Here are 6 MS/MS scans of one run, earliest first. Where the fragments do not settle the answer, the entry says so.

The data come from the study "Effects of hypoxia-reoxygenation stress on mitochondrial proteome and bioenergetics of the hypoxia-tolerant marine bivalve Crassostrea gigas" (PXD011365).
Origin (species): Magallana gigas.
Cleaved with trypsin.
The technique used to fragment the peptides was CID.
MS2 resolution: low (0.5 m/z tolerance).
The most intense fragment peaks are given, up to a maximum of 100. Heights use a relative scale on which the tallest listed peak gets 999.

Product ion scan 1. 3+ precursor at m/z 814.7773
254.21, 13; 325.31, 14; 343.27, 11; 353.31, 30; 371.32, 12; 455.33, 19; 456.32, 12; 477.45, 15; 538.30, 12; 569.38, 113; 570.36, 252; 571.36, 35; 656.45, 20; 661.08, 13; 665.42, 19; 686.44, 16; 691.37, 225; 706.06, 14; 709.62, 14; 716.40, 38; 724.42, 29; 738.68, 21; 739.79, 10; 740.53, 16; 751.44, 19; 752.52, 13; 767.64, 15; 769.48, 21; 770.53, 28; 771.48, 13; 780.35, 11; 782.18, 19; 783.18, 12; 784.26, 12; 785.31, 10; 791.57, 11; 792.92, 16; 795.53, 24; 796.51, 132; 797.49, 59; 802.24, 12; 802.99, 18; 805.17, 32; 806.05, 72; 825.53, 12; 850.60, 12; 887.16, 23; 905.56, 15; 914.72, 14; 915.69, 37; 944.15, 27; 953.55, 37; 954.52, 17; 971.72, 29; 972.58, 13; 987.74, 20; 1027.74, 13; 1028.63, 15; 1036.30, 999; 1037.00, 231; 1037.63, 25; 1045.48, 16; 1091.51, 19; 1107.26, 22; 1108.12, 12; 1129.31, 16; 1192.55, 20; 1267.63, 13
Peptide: LASVPSGGPAAAAAPAAGAPAAAPAEAKK at M+1 - 90%
Formula: C107H177N31O34
Matched intensity: 44%
Bond coverage: 6 of 28
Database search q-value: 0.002
Measured neutral mass: 2441.310 Da (M+1 peak)
Annotation: 353.31 (b4-H2O) | 691.37 (y25^3+) | 887.16 (y21^2+) | 915.69 (y22^2+) | 944.15 (y23^2+) | 953.55 (y10) | 954.52 (y10 13C) | 987.74 (y24^2+) | 1036.30 (y25^2+)

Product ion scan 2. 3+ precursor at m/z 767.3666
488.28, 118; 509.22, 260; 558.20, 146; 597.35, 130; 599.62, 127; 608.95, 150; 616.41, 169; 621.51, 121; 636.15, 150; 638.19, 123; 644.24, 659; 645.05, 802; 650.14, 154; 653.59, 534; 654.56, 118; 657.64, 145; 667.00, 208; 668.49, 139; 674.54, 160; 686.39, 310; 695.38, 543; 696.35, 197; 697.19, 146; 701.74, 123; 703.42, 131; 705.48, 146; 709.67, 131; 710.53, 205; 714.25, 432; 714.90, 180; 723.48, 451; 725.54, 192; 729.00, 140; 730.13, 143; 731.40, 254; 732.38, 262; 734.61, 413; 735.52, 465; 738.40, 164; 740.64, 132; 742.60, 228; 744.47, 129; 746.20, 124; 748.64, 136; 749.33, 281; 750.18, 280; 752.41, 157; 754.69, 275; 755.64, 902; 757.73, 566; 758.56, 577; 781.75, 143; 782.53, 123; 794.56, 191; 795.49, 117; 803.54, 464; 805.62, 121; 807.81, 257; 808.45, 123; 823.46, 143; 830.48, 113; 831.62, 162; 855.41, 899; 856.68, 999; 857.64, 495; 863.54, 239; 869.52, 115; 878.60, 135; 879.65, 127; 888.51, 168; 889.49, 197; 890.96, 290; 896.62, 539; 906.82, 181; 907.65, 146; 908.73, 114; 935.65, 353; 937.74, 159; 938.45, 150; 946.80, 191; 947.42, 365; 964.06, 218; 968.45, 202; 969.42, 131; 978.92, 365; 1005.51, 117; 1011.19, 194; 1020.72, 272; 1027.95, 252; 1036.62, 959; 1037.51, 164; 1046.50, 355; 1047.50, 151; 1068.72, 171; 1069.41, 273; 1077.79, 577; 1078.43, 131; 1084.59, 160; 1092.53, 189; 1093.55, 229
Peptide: none found
Measured neutral mass: 2299.078 Da

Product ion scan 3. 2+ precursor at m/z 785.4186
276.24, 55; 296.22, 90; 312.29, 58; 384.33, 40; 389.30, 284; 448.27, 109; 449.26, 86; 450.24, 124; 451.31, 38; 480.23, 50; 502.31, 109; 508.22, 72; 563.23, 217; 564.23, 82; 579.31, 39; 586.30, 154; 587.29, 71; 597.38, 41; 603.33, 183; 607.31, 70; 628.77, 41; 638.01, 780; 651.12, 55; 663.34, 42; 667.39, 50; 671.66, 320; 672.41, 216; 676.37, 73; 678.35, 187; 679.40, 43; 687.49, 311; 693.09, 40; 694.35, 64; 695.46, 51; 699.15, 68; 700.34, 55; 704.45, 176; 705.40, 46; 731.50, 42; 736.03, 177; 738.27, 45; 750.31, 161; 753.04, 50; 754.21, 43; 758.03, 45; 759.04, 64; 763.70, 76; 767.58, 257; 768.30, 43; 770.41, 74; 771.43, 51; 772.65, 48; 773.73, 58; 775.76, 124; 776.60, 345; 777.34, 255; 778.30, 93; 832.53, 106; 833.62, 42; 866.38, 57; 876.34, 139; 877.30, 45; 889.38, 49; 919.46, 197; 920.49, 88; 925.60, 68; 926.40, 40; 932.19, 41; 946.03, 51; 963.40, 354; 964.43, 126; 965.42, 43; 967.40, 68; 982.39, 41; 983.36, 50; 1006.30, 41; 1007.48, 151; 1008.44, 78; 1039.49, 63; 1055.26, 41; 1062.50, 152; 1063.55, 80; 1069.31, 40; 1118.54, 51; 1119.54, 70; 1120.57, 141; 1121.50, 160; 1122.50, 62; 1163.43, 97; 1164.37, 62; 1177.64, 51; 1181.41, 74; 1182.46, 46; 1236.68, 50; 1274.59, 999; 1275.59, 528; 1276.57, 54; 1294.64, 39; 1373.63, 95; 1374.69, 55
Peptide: VPVPDVSVVDLTC[Propionamide]R - 70%
Measured neutral mass: 1568.823 Da
Annotation: 296.22 (b3) | 450.24 (y3) | 451.31 (y3 13C) | 480.23 (a5) | 508.22 (b5) | 563.23 (y4) | 564.23 (y4 13C) | 579.31 (a6) | 607.31 (b6) | 638.01 (y11^2+) | 676.37 (b7-H2O) | 678.35 (y5) | 679.40 (y5 13C) | 687.49 (y12^2+) | 694.35 (b7) | 736.03 (y13^2+) | 776.60 (precursor-H2O^2+) | 777.34 (y6) | 778.30 (y6 13C) | 876.34 (y7) | 877.30 (y7 13C) | 963.40 (y8) | 964.43 (y8 13C) | 1007.48 (b10) | 1008.44 (b10 13C) | 1062.50 (y9) | 1063.55 (y9 13C) | 1120.57 (b11) | 1177.64 (y10) | 1274.59 (y11) | 1275.59 (y11 13C) | 1373.63 (y12) | 1374.69 (y12 13C)

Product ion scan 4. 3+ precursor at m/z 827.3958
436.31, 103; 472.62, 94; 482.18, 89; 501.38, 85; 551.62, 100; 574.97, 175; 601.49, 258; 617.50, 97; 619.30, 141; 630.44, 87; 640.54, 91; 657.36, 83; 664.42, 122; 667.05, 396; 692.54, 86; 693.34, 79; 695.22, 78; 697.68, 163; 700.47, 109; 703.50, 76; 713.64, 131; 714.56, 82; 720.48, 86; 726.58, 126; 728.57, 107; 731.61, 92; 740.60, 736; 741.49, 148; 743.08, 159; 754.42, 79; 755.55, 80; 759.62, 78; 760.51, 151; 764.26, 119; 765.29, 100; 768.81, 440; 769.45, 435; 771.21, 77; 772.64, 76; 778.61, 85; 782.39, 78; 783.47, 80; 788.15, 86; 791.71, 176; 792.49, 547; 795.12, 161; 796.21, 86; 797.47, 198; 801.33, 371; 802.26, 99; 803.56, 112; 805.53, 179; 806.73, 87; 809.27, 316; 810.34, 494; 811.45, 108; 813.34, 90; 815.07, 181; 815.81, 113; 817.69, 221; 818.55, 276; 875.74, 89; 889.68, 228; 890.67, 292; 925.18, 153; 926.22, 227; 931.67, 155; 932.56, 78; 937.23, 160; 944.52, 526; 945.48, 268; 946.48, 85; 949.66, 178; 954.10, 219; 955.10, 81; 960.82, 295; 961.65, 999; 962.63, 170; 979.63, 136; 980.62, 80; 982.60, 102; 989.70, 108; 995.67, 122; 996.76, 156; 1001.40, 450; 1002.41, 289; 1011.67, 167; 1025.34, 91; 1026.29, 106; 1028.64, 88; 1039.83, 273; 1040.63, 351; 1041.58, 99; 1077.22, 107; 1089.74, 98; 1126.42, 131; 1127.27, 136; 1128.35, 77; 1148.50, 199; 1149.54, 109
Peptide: [Carbamidomethyl]-KLHGDSPYFVMFGPDIC[Carbamidomethyl]GPGTK - 70%
Measured neutral mass: 2479.166 Da
Annotation: 436.31 (b3) | 574.97 (y11^2+) | 619.30 (y6) | 640.54 (y12^2+) | 667.05 (b11^2+) | 695.22 (b6) | 740.60 (b12^2+) | 754.42 (y14-H2O^2+) | 768.81 (b13^2+) | 792.49 (b7) | 817.69 (b14^2+) | 931.67 (b16^2+) | 937.23 (y17^2+) | 944.52 (y9) | 945.48 (y9 13C) | 1001.40 (y10) | 1002.41 (y10 13C) | 1011.67 (b17^2+) | 1148.50 (y11 or y21^2+)

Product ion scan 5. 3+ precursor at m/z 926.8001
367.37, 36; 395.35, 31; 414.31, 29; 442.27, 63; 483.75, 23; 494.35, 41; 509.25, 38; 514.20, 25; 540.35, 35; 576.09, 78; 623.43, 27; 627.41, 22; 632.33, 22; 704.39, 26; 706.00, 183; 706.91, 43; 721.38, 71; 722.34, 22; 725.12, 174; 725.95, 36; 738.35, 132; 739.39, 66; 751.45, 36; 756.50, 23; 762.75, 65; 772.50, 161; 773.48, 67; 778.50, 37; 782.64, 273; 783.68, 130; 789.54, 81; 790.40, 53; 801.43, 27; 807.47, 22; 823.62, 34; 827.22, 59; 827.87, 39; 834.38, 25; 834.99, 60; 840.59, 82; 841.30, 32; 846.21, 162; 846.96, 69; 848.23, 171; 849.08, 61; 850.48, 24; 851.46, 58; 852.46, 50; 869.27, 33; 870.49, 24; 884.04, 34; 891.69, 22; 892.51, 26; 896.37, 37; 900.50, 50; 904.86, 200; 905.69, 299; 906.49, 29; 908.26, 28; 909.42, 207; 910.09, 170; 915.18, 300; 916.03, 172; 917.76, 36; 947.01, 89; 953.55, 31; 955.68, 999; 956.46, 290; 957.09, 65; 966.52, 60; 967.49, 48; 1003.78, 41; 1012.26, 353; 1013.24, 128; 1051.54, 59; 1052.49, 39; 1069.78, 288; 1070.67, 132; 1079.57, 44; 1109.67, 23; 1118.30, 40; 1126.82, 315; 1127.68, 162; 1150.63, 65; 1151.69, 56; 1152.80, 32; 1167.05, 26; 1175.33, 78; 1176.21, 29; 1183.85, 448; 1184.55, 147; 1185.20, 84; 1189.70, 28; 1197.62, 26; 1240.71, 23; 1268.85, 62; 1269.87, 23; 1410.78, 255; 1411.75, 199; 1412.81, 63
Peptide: ELGLNNDITNMN[Deamidated]GGAIALGHPLAASGTR - 95%
Formula: C116H192N36O41S
Matched intensity: 45%
Bond coverage: 15 of 27
Measured neutral mass: 2777.378 Da
Annotation: 509.25 (b5-H2O) | 725.12 (y16^2+) | 738.35 (b7-H2O) | 756.50 (b7) | 772.50 (y8) | 773.48 (y8 13C) | 782.64 (y17^2+) | 789.54 (y24^3+) | 846.21 (y26^3+) | 848.23 (y18^2+) | 851.46 (b8-H2O) | 904.86 (y19^2+) | 909.42 (y9) | 955.68 (y20^2+) | 966.52 (y10) | 1012.26 (y21^2+) | 1069.78 (y22^2+) | 1079.57 (y11) | 1126.82 (y23^2+) | 1150.63 (y12) | 1151.69 (y12 13C) | 1183.85 (y24^2+)

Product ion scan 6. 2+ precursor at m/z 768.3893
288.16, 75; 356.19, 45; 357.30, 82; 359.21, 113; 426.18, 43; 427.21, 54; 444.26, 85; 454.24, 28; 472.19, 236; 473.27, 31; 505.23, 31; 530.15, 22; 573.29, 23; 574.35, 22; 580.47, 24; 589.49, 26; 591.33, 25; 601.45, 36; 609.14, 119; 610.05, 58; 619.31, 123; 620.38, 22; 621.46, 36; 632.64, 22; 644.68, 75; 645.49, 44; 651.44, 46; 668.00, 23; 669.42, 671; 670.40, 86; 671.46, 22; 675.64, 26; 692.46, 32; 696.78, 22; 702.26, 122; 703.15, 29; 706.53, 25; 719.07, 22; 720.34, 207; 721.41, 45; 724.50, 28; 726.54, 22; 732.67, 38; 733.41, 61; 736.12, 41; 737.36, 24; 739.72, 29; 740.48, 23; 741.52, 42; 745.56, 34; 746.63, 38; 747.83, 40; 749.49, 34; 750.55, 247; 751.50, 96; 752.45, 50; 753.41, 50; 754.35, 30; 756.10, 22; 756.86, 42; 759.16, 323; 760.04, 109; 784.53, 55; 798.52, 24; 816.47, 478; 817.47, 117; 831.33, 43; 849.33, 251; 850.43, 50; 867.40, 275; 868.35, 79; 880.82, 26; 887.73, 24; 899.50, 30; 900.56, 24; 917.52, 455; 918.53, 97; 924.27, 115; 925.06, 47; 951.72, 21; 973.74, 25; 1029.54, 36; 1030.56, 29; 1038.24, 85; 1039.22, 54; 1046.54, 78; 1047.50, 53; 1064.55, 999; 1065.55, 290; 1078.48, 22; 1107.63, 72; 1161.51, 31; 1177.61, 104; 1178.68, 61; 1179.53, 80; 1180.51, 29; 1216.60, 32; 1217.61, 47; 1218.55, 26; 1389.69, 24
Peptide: DGN[Deamidated]AIFTFPNTPIK - 95%
Formula: C71H106N16O22
Matched intensity: 68%
Bond coverage: 9 of 13
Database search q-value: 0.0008
Measured neutral mass: 1534.764 Da
Annotation: 288.16 (b3) | 357.30 (y3) | 359.21 (b4) | 444.26 (a5) | 454.24 (b5-H2O) | 472.19 (b5) | 473.27 (b5 13C) | 591.33 (a6) | 619.31 (b6) | 620.38 (b6 13C) | 651.44 (y6-H2O) | 669.42 (y6) | 670.40 (y6 13C) | 702.26 (b7-H2O) | 703.15 (b7-H2O 13C) | 720.34 (b7) | 721.41 (b7 13C) | 759.16 (precursor-H2O^2+) | 798.52 (y7-H2O) | 816.47 (y7) | 817.47 (y7 13C) | 849.33 (b8-H2O) | 867.40 (b8) | 868.35 (b8 13C) | 899.50 (y8-H2O) | 917.52 (y8) | 918.53 (y8 13C) | 1046.54 (y9-H2O) | 1064.55 (y9) | 1065.55 (y9 13C) | 1078.48 (b10) | 1161.51 (b11-H2O) | 1177.61 (y10) | 1178.68 (y10 13C) | 1179.53 (b11) | 1180.51 (b11 13C) | 1389.69 (b13)